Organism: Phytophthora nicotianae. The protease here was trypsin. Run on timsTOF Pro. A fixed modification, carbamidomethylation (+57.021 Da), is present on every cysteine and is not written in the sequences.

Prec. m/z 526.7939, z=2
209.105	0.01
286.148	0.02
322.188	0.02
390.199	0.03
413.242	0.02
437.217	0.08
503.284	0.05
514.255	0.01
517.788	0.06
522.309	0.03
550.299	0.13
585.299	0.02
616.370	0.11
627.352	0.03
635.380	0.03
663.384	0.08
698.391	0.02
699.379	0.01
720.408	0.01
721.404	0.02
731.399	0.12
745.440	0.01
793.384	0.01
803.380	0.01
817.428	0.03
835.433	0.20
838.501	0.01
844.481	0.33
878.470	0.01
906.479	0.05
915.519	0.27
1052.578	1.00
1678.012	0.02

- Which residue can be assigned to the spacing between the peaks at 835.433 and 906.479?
  Observed difference: 71.046. Matching residue: alanine (A). Residue mass: 71.037.

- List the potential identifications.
  HALDILGN(deam)AK
Match confidence: very high, 99%

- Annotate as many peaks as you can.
  209.105: b(2) | 322.188: b(3) | 390.199: y(4) | 413.242: int ALDI | 437.217: b(4) | 503.284: y(5) | 517.788: precursor-H2O²⁺ | 522.309: a(5) | 550.299: b(5) | 616.370: y(6) | 663.384: b(6) | 720.408: b(7) | 731.399: y(7) | 817.428: b(8)-H2O | 835.433: b(8) | 844.481: y(8) | 906.479: b(9) | 915.519: y(9) | 1052.578: precursor

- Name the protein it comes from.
  ATP synthase subunit b (AM587_10010701, A0A0W8AZE8), residues 228 to 237; it is shared, with other genes numbering 2.